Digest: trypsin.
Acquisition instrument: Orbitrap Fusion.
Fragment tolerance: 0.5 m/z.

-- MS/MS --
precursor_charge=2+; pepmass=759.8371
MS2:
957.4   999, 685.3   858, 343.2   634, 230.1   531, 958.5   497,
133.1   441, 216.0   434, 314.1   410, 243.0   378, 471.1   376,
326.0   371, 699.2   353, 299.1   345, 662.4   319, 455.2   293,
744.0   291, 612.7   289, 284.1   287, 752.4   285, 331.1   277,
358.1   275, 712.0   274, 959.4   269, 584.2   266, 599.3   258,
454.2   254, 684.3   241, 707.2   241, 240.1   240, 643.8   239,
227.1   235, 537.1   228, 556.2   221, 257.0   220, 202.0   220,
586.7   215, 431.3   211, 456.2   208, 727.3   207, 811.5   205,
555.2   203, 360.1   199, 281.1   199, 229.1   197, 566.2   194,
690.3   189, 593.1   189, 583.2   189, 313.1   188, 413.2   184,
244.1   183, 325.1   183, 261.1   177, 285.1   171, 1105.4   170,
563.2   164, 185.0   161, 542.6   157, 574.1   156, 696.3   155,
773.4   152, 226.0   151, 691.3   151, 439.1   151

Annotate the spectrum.
  133.1 y1
  261.1 y2
  230.1 b2
  343.2 b3
  471.1 b4
  599.3 b5
  331.1 y3-17
  325.1 b3-18
  326.0 b3-17
  454.2 b4-17
  202.0 a2

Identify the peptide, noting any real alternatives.
NDLQQSQELDSQN
P(correct): 0.99

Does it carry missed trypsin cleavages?
No missed cleavages.

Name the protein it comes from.
Uncharacterized protein (Tery_2890, Q110L4), residues 116 to 128.

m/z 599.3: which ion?
The peak at m/z 599.3 is b5: the first 5 residues (NDLQQ), charge 1+.